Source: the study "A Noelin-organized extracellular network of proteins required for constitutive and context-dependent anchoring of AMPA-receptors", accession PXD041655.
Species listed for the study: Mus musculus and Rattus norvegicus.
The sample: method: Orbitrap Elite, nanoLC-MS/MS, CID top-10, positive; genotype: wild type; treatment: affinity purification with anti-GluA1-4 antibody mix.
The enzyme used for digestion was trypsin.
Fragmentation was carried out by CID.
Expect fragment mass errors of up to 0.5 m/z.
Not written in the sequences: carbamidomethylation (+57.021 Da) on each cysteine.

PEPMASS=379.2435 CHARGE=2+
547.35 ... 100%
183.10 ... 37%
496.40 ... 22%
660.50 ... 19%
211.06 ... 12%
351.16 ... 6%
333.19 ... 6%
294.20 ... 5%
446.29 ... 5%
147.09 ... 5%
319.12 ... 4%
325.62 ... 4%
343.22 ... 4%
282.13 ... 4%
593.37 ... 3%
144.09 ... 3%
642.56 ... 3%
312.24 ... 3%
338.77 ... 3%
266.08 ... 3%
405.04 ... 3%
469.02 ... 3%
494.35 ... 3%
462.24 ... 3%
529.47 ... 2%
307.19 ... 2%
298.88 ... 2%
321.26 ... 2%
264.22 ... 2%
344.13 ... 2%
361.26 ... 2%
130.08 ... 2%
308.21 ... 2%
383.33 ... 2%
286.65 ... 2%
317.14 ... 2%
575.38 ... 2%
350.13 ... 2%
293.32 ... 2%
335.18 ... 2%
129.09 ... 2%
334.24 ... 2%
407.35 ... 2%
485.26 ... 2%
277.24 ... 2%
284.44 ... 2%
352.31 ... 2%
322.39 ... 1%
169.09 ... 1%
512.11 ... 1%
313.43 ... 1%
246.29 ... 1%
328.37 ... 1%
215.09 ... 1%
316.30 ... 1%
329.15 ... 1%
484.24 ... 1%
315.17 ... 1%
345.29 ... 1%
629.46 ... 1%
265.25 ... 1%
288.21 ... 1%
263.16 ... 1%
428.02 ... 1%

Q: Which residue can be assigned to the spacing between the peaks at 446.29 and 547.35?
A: The residue matching the gap of 101.06 is threonine (T), residue mass 101.05.

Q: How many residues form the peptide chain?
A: Length: 7 residues.

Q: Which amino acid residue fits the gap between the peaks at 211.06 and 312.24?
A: The match is threonine (T): gap 101.18, residue mass 101.05.

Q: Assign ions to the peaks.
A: {"y1+ +K": 147.09, "y3+ +SV": 333.19, "y4+ +L": 446.29, "y5+ +T": 547.35, "b2+ +LP": 211.06, "b3+ +T": 312.24, "b3-H2O+": 294.20, "b5-H2O+": 494.35, "b6-H2O+": 593.37, "a2+": 183.10}

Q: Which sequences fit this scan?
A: LPTLSVK
How sure: 95%

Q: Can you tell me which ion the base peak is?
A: mz=547.35; ion=y5+; description=the last 5 residues (TLSVK), charge 1+

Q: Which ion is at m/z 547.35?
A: What appears at m/z 547.35 is y5+, namely the last 5 residues (TLSVK), charge 1+.

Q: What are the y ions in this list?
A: y1, y3, y4 and y5.